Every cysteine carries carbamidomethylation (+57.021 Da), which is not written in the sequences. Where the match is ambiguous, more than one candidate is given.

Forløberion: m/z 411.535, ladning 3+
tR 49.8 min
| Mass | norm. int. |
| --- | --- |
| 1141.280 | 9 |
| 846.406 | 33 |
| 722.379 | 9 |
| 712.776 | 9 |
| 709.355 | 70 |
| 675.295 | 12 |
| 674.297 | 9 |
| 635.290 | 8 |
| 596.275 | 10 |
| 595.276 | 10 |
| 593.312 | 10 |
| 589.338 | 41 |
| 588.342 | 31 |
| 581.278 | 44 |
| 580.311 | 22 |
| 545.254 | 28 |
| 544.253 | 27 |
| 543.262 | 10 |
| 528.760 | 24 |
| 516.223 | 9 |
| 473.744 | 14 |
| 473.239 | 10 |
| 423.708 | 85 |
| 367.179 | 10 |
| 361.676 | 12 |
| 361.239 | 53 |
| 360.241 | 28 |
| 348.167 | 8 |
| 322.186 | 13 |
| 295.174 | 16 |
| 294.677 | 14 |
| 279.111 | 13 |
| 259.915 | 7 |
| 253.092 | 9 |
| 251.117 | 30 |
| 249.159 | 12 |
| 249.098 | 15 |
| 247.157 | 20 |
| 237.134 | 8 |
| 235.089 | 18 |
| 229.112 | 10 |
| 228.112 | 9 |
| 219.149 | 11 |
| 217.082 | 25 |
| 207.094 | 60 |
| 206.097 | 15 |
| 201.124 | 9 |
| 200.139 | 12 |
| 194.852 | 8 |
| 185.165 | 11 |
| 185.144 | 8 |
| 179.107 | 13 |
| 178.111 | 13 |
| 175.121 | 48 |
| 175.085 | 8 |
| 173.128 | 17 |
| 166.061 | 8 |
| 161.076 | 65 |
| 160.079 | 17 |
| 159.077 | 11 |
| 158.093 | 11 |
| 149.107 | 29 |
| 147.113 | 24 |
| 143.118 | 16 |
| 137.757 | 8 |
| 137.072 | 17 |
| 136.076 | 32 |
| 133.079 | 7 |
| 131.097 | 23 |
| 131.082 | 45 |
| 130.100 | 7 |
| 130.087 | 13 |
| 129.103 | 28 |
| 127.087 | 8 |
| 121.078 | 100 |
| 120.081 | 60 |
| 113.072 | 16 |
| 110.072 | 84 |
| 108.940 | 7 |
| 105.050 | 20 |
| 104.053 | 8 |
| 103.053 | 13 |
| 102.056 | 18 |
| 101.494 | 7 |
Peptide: ASEVHEEIYR (confidence 99%)
Modifications: none
Monoisotopic mass: 1231.5833 Da
Cleavages seen: 7 of 9
Precursor neutral mass: 1231.583 Da
Residues whose order the peaks leave open: E7-Y9
Fragment assignments: 102.056 imm E, 110.072 imm H, 131.082 a2, 136.076 imm Y, 158.093 y1-NH3, 159.077 b2, 175.121 y1, 423.708 y6^2, 473.239 y7^2, 528.760 y8-H2O^2, 580.311 y4, 581.278 y9^2, 635.290 b6-H2O, 709.355 y5, 846.406 y6

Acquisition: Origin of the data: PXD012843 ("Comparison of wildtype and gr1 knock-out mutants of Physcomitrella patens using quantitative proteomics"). Sample organism: Physcomitrium patens. Protease used: trypsin. Note that the data were acquired on Q Exactive with HCD fragmentation.